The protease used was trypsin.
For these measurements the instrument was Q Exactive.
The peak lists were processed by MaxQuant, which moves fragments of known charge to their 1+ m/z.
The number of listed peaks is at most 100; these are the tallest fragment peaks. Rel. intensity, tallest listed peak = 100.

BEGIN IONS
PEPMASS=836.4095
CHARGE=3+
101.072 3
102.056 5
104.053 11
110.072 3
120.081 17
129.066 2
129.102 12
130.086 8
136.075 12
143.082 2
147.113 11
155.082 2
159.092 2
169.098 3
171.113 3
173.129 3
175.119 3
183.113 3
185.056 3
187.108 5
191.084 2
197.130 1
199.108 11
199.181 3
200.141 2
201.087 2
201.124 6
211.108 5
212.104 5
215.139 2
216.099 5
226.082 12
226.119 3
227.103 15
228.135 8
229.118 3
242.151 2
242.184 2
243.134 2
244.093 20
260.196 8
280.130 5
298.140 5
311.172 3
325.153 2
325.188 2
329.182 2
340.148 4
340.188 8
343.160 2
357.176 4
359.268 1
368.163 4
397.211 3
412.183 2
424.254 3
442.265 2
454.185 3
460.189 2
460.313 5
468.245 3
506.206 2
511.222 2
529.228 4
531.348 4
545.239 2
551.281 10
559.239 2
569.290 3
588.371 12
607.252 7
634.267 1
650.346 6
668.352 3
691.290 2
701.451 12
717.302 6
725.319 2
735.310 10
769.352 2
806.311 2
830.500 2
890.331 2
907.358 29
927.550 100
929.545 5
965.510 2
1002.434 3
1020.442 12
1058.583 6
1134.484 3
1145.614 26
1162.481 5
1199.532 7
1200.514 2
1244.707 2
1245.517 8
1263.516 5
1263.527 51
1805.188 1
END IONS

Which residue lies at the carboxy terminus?
K, lysine.

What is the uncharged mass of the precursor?
Computed: 2506.207 Da. Method: (m/z − 1.00728) × 3.

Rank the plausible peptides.
TPM(+15.99)GGFQGDLNEVSMPELGATVIK
Estimated confidence: 0.99

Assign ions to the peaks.
Q immonium: 101.07
E immonium: 102.06
M immonium: 104.05
F immonium: 120.08
int(GA): 129.07
y1-H2O: 129.10
y1-NH3: 130.09
y1: 147.11
int(VS-H2O): 169.10
a2: 171.11
int(TV-CO): 173.13
int(TV-H2O): 183.11
int(VS): 187.11
b2: 199.11
int(LN-CO): 200.14
int(TV): 201.12
int(EL-CO): 215.14
int(NE-CO): 216.10
int(NE-H2O): 226.08
int(PE): 227.10
int(LN): 228.14
int(DL): 229.12
int(LGA): 242.15
y2-H2O: 242.18
int(EL): 243.13
int(NE): 244.09
y2: 260.20
int(GATV): 329.18
int(PEL): 340.19
int(DLN): 343.16
int(LNE): 357.18
y3: 359.27
b5: 460.19
y4: 460.31
int(PELGA): 468.25
int(PM(+15.99)GGF): 506.21
y5: 531.35
int(PELGAT): 569.29
y6: 588.37
b6: 607.25
int(PM(+15.99)GGFQ): 634.27
y7: 701.45
b7-H2O: 717.30
b7: 735.31
y8: 830.50
b9-NH3: 890.33
b9: 907.36
y9: 927.55
b10-H2O: 1002.43
b10: 1020.44
y10: 1058.58
b11: 1134.48
y11: 1145.61
b12-CH4SO: 1199.53
y12: 1244.71
b12-H2O: 1245.52
b12: 1263.53

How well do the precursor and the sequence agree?
Computed m/z 836.4101, giving -0.7 ppm error.

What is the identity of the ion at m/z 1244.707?
You are looking at y12 at m/z 1244.707, which corresponds to the last 12 residues (VSMPELGATVIK), charge 1+.